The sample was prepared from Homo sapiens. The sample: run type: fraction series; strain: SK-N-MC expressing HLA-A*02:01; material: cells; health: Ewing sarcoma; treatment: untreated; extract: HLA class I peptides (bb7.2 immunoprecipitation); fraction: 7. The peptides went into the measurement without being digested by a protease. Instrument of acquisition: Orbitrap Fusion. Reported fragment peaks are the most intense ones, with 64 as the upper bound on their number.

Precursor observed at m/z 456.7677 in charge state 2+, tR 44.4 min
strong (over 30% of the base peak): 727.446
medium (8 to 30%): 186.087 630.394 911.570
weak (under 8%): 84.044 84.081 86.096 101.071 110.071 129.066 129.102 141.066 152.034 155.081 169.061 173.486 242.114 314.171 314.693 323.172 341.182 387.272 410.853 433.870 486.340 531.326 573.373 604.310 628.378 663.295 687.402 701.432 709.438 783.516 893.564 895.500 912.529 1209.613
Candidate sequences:
* GQPGSVLRV (confidence 99%)
Modifications: none
Formula: C39H69N13O12
Error: +2.2 ppm
Explained intensity: 69%
Backbone bonds with an ion: 5 of 8
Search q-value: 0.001
Species: Homo sapiens
Residues whose order the peaks leave open: G1-Q2, L7-V9
Peak labels: y3 at 387.27; y4 at 486.34; y5 at 573.37; y6 at 630.39; y7 at 727.45; b2 at 186.09; y7-H2O at 709.44; b2-NH3 at 169.06; precursor at 912.53; internal PG at 155.08; internal PGS at 242.11; internal PGSV at 341.18; Q-NH3 immonium at 84.04; L/I immonium at 86.10; Q immonium at 101.07